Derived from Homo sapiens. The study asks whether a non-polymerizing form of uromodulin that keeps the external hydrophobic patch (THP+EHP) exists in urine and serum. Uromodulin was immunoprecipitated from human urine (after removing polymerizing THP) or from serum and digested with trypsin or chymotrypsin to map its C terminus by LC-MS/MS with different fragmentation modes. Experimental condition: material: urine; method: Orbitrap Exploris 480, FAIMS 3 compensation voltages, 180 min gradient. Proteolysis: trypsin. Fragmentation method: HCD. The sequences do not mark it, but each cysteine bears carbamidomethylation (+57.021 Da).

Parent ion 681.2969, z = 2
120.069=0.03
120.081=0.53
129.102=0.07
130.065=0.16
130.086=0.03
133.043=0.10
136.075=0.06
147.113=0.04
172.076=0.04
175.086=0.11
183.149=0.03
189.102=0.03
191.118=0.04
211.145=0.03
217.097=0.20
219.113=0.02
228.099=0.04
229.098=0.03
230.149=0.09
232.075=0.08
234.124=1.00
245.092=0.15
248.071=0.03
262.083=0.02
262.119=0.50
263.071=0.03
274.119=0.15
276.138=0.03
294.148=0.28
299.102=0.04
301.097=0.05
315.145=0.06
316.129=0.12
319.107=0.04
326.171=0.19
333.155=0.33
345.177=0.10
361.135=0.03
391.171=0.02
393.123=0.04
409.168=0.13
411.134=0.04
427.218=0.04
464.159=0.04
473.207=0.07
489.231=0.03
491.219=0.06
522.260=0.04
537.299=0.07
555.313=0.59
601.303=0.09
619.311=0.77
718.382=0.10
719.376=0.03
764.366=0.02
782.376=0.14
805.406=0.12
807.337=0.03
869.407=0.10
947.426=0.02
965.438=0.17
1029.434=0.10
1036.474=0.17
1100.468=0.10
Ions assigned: 120.081: imm F; 129.102: y1-H2O; 130.086: y1-NH3; 133.043: imm C(cam); 136.075: imm Y; 147.113: y1; 183.149: int(PL-CO); 191.118: int(FA-CO); 211.145: int(PL); 219.113: int(FA); 230.149: y2-CH4SO; 232.075: int(AC); 234.124: a2; 245.092: b2-NH3; 248.071: int(CS); 262.119: b2; 263.071: int(DM(+15.99)); 276.138: y2-H2O; 294.148: y2; 301.097: int(ACS-H2O); 315.145: b3-H2O; 316.129: b3-NH3; 319.107: int(ACS); 326.171: int(PLD); 333.155: b3; 345.177: y3-CH4SO; 393.123: int(CSY-H2O); 411.134: int(CSY); 473.207: int(PLDM(+15.99)); 489.231: int(YPLD); 522.260: y4; 555.313: y5-CH4SO; 601.303: y5-H2O; 619.311: y5; 718.382: y6-CH4SO; 764.366: y6-H2O; 782.376: y6; 805.406: y7-CH4SO; 869.407: y7; 965.438: y8-CH4SO; 1029.434: y8; 1036.474: y9-CH4SO; 1100.468: y9
Suggested sequence: NFACSYPLDM(+15.99)K
Match confidence: confident
Modified residues: oxidation on M10 | Formula: C59H88N14O19S2 | Calculated monoisotopic mass: 1360.5792 Da | Error: +0.1 ppm | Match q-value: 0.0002 | From protein: Uromodulin (UMOD, P07911) | Protein positions: 422-432 | Species: Homo sapiens | Observed mass: 1360.579 Da